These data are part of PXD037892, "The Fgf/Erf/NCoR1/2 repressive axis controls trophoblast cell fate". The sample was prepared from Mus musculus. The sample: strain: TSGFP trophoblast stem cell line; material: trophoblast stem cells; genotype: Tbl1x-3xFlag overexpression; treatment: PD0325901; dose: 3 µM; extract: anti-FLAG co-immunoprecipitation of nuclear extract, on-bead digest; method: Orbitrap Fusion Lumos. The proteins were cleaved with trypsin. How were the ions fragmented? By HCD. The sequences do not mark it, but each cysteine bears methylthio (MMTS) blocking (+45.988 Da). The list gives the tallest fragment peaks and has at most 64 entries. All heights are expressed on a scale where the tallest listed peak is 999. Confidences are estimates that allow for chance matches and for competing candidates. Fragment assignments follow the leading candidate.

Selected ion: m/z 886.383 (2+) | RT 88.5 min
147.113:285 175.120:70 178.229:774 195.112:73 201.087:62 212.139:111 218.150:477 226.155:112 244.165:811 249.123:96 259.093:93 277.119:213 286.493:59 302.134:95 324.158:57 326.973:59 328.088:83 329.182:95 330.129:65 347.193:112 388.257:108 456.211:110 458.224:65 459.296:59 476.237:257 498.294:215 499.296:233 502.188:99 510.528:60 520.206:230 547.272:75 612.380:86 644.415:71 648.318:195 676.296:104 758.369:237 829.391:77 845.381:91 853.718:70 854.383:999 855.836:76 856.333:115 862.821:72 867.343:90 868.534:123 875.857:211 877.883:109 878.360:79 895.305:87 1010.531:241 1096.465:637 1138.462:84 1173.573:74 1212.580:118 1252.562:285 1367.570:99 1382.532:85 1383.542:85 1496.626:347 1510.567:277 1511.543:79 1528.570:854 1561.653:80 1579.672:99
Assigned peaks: 147.113 y1, 218.150 y2, 347.193 y3, 476.237 y4, 547.272 y5, 648.318 y6, 1096.465 y10, 1252.562 y12, 1367.570 y13, 1496.626 y14, 520.206 b4, 676.296 b6, 329.182 y3-H2O, 458.224 y4-H2O, 212.139 b2-CH4SO, 456.211 b4-CH4SO, 1561.653 b15-CH4SO, 854.383 precursor-CH4SO++, 302.134 internal ETA, 330.129 internal AEE
ID: KM(+15.99)EDGVGCLETAEEAK (prob. 99%)
Modified residues: oxidation on M2; Molecular formula: C70H118N18O29S3; Explained intensity: 41%; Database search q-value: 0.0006; Protein match: Myosin-9 (Myh9, Q8VDD5); Location: 1372-1387